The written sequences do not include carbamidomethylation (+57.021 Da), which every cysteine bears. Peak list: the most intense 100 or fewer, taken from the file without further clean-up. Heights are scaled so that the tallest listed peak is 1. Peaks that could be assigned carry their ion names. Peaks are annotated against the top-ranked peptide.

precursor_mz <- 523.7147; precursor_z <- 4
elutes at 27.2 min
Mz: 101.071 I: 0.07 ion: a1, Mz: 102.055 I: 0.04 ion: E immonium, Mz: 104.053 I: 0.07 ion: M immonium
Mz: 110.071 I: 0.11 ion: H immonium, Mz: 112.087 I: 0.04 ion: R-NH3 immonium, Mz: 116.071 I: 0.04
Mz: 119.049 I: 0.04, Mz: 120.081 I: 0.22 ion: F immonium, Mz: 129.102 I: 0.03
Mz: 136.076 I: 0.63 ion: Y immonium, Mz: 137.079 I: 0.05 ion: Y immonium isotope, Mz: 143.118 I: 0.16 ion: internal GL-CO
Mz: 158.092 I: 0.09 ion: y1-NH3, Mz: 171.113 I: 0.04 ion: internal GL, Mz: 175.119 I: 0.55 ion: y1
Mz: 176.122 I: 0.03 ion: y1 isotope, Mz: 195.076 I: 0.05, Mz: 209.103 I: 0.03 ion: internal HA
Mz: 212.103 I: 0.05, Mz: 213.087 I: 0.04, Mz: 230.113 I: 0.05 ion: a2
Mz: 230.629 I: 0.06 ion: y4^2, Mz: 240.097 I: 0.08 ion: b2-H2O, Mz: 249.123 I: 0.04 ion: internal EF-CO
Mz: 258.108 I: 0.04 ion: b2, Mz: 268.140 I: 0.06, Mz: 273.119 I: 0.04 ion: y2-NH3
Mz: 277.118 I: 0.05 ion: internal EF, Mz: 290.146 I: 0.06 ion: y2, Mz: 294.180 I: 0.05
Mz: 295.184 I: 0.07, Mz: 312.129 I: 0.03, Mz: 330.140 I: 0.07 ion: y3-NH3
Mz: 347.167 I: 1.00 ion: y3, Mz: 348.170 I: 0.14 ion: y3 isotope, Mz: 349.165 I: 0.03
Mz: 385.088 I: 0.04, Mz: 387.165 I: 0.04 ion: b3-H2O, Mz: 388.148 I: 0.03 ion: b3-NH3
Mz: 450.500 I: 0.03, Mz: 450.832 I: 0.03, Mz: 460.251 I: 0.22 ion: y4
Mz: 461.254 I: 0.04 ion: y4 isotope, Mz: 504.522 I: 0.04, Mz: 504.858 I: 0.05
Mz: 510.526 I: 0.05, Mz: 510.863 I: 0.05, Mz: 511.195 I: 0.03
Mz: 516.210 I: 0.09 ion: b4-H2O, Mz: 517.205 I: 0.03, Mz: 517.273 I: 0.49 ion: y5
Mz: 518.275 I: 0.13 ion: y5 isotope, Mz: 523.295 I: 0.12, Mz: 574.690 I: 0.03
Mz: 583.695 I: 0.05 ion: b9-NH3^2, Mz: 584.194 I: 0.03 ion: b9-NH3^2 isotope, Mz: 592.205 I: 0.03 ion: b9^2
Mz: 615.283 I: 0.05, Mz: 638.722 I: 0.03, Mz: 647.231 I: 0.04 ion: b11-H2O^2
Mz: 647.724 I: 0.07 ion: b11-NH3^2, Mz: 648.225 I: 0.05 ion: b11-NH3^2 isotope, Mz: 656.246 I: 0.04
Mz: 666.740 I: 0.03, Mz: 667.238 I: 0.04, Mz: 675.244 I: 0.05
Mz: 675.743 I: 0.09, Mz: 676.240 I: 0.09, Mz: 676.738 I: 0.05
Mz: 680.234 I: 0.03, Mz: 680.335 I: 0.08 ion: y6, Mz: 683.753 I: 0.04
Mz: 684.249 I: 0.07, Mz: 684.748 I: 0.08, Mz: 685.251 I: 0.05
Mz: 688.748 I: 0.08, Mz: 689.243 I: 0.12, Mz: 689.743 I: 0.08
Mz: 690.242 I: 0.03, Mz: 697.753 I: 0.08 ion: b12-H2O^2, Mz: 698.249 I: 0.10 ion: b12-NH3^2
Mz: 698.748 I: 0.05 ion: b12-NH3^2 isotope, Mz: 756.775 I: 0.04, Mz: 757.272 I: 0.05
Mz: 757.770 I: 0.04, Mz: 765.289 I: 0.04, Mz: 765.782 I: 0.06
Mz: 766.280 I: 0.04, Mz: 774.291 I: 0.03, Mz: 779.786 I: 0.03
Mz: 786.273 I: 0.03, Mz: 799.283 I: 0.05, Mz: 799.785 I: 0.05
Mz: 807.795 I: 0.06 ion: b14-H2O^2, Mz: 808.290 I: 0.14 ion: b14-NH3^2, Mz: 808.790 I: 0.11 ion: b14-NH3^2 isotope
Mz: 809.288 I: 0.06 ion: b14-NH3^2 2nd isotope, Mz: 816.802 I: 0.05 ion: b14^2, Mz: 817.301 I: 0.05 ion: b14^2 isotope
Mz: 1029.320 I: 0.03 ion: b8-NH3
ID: QEFEVMEDHAGTYGLGDR with a calcium ion in place of two protons (+37.947 Da); the site is not settled
Reliability: 0.90
Runners-up: none
Neutral mass: 2090.830 Da

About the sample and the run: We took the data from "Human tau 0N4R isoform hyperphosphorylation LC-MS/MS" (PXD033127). Taxonomy: Homo sapiens. Cleaved with trypsin. Acquisition was done on Q Exactive.